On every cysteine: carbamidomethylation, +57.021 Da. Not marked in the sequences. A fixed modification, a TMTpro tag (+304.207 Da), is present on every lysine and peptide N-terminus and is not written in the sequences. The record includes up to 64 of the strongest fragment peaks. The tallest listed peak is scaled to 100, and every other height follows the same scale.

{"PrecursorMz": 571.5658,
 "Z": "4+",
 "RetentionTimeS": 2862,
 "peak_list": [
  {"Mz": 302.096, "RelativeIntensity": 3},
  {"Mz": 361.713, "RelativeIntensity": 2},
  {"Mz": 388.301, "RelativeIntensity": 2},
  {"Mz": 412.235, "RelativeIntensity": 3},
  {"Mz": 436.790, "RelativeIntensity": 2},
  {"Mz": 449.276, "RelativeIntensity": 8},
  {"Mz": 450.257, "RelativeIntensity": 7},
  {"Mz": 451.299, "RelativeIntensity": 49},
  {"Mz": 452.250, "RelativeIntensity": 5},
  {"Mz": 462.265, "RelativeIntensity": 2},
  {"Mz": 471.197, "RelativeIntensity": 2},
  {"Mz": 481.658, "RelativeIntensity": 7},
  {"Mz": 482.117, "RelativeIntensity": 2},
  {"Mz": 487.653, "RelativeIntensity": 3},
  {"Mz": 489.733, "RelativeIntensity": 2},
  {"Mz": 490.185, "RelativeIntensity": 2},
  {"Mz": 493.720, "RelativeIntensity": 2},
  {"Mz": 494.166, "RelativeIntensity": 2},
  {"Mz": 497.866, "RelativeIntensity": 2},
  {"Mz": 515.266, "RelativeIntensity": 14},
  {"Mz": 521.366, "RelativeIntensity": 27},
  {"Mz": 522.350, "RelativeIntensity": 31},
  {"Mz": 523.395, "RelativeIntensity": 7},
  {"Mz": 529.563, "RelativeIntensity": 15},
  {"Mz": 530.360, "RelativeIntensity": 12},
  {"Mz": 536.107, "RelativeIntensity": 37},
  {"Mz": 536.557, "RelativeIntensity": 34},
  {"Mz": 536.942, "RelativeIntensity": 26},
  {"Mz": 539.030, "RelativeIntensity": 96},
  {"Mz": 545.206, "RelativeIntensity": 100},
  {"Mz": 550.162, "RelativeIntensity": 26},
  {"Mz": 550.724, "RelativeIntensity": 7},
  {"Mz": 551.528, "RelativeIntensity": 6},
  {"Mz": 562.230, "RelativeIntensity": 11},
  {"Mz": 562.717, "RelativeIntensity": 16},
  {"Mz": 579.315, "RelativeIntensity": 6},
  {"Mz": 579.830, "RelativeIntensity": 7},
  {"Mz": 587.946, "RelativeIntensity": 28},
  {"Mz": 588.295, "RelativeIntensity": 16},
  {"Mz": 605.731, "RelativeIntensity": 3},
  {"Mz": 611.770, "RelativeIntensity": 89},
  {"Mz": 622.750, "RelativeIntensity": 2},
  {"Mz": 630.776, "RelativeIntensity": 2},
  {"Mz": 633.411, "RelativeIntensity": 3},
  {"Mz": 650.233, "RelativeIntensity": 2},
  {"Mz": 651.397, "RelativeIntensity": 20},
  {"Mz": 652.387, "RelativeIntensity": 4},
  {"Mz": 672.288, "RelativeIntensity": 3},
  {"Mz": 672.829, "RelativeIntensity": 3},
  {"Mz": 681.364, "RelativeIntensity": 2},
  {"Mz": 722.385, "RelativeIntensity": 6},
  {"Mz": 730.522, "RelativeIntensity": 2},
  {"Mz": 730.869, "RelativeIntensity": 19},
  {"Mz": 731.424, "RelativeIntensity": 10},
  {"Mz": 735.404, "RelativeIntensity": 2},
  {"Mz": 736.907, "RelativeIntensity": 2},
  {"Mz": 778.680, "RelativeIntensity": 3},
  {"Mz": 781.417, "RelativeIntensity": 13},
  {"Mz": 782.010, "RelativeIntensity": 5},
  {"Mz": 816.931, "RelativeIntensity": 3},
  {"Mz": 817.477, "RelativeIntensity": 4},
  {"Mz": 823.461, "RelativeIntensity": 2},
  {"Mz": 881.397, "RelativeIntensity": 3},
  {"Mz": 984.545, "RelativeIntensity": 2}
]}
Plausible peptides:
#1 RATADAGSPETVTAEAK [0.90]
Monoisotopic mass: 2282.2363 Da | Cleavages seen: 7 of 16 | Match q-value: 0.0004 | Source protein: Transcription termination factor Rho (rho, A0A291QGB5) | Position in protein: 160-176 | Species: Streptomyces formicae | Precursor neutral mass: 2282.234 Da | Residues whose order the peaks leave open: R1-T3, A4-T11
Assigned peaks:
361.713 y(4)^2
412.235 y(5)^2
451.299 y(1)
522.350 y(2)
633.411 b(3)
651.397 y(3)
672.829 b(11)-NH3^2
681.364 b(11)^2
722.385 b(12)-NH3^2
730.869 b(12)^2
781.417 b(13)^2
816.931 b(14)^2
823.461 y(5)

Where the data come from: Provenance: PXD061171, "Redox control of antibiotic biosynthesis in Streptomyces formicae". Biological source: Streptomyces formicae. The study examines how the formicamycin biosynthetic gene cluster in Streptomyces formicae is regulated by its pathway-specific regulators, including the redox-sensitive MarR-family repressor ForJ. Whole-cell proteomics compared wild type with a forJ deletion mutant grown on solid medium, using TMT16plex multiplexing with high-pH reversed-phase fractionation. Sample conditions: material: whole-cell biomass; medium: SFM agar; time: 5 days growth. The protein sample was treated with trypsin for digestion. Mass spectrometer Orbitrap Eclipse, fragmentation CID.